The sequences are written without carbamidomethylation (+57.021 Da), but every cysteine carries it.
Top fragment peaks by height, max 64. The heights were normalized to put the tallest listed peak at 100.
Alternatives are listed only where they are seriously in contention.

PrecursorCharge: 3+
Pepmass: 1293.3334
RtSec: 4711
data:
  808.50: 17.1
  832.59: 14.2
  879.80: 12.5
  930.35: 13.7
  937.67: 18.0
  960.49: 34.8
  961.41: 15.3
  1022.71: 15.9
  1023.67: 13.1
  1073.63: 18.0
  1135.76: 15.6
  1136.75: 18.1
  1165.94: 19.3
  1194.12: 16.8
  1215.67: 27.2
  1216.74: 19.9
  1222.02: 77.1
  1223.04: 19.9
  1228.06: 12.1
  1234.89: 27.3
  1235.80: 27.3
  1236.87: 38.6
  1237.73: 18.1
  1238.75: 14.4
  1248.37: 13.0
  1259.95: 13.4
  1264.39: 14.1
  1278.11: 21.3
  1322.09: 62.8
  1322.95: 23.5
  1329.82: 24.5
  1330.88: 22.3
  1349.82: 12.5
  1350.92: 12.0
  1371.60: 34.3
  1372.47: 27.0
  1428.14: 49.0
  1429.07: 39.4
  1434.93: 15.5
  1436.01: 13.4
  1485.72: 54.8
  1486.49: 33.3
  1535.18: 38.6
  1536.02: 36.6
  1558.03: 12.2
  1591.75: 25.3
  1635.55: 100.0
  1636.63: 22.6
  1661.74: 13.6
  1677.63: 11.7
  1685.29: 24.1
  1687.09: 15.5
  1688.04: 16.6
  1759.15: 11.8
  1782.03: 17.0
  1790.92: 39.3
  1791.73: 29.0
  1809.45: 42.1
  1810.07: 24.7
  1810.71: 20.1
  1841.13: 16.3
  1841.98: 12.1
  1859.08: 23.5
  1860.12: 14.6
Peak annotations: 832.59 y(8) | 960.49 y(9) +K | 1073.63 y(10) +L | 1215.67 y(12) +AA | 930.35 y(18)++ | 1165.94 y(22)++ | 1222.02 y(23)++ +L | 1322.09 y(25)++ +AE | 1371.60 y(26)++ +V | 1428.14 y(27)++ +L | 1485.72 y(28)++ +D | 1535.18 y(29)++ +V | 1591.75 y(30)++ +L | 1635.55 y(31)++ +S | 1685.29 y(32)++ +V | 1194.12 y(34)+++ +PN | 1841.13 y(35)++ +T | 808.50 b(8) | 1022.71 b(10) +VD | 1135.76 b(11) +L | 1234.89 b(12) +V | 1434.93 b(14) +AE | 1661.74 b(16) +LN | 1809.45 b(35)++ | 961.41 y(9) 13C | 1023.67 b(10) 13C | 1436.01 b(14) 13C
Sequences that fit:
  VPTPNVSLVDLVAELNQEVTAEEVN[+0.9840]AALKEAAEGDLK picked at isotope +1 (leaning)
  VPTPNVSLVDLVAELNQ[+0.9840]EVTAEEVNAALKEAAEGDLK picked at isotope +1 (doubtful)
Organism: Bacillus subtilis

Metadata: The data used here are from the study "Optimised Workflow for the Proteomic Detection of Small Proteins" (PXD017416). Material from Bacillus subtilis subsp. subtilis str. 168 was analysed. Experimental condition: strain: 168 trp+; material: cells (intracellular proteins); extract: Arg-C digest; method: LTQ Orbitrap Elite, CID. Precursors were fragmented using CID. Fragment masses are of low resolution, good to about 0.5 m/z.